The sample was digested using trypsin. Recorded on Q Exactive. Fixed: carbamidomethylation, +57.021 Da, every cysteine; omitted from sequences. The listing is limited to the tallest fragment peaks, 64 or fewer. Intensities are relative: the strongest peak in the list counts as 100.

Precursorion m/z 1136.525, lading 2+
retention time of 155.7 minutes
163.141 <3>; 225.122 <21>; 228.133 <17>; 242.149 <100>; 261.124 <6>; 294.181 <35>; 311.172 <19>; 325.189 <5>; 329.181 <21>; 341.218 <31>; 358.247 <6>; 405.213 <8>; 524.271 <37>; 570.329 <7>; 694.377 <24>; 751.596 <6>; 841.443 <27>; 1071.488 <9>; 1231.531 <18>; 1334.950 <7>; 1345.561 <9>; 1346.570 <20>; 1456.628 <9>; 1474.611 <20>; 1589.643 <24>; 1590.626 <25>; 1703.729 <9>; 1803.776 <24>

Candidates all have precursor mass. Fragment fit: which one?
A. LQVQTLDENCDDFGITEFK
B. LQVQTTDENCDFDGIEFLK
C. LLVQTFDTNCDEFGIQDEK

LQVQTLDENCDDFGITEFK, choice A.

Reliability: almost certain, 99%
Peaks accounted for:
b2-NH3: 225.122
int QV: 228.133
b2: 242.149
y2: 294.181
int VQT-H2O: 311.172
int VQT: 329.181
b3: 341.218
y3-H2O: 405.213
y4: 524.271
b5: 570.329
y6: 694.377
y7: 841.443
y9: 1071.488
y10: 1231.531
y11: 1345.561
y12: 1474.611
y13: 1589.643
y15: 1803.776